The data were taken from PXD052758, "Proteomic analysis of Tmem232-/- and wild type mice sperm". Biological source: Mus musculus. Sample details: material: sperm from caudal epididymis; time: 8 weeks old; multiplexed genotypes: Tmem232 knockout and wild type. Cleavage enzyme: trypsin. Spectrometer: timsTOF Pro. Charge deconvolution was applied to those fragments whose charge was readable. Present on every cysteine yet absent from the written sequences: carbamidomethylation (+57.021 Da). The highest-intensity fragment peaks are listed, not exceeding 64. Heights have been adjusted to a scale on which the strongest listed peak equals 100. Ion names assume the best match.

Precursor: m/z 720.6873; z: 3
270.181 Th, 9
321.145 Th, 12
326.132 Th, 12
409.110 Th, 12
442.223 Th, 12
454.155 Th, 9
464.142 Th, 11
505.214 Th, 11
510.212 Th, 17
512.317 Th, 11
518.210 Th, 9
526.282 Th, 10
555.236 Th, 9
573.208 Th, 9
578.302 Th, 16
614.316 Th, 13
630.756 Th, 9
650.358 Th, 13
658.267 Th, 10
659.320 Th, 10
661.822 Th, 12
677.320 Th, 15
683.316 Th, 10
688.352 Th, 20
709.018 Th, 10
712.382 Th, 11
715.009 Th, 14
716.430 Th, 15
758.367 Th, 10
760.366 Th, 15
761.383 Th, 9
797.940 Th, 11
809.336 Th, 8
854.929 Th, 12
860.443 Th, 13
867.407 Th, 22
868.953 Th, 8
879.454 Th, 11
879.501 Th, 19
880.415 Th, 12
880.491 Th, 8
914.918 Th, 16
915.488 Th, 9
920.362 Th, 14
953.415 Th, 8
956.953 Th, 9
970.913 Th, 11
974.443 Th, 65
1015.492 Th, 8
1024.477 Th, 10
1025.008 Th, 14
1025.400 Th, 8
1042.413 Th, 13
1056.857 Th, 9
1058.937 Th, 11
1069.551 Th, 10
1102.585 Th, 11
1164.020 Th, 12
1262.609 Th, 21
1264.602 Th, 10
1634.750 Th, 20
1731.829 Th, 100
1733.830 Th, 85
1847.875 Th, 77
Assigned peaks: y9 = 1102.59, y10 = 1262.61, y11++ = 688.35, y13++ = 760.37, y14 = 1634.75, y15 = 1731.83, y17++ = 974.44, b5 = 526.28, y5-NH3 = 512.32, y16-H2O++ = 914.92, y18-NH3++ = 1015.49, precursor-NH3+++ = 715.01
Best match: LVTDPDSGLCSHYWGAIIR
Estimated confidence: 0.90
Formula: C96H146N26O29S | Error: -3.2 ppm | Intensity explained: 30% | Bond coverage: 7 of 18 | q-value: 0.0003 | Order not fixed by the main ion series: L1-V2, T3-D4, S7-G8, S11-R19